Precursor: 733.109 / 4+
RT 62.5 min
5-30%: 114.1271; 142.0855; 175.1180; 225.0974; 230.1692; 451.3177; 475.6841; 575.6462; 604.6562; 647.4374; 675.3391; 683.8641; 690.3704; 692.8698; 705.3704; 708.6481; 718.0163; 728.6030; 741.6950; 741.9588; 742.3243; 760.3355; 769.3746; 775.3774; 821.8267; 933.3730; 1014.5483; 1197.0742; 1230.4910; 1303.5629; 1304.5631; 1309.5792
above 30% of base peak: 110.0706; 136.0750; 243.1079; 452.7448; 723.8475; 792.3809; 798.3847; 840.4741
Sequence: [+304.2071]-LK[+304.2071]EESRDEESPY[+79.9663]ATSLYHS (prob. 45%) or [+304.2071]-LK[+304.2071]EESRDEESPYATSLY[+79.9663]HS (prob. 35%) or none of these (prob. 20%)
Fragment ions (top candidate): 110.07 imm H; 136.08 imm Y; 243.11 y2; 604.66 b10(3+); 718.02 b12(3+); 728.60 precursor-H2O(4+); 741.70 b13(3+); 775.38 b14(3+); 225.10 y2-H2O; 1197.07 b15-H2O(2+); 575.65 b9(3+)

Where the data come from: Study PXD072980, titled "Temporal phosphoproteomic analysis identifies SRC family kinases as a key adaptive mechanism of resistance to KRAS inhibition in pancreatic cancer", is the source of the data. Sample origin: Homo sapiens. Experimental condition: strain: Panc 04.03; material: pancreatic cancer cells. The digest was prepared with trypsin. The spectra come from Orbitrap Exploris 480, and fragmentation was by HCD.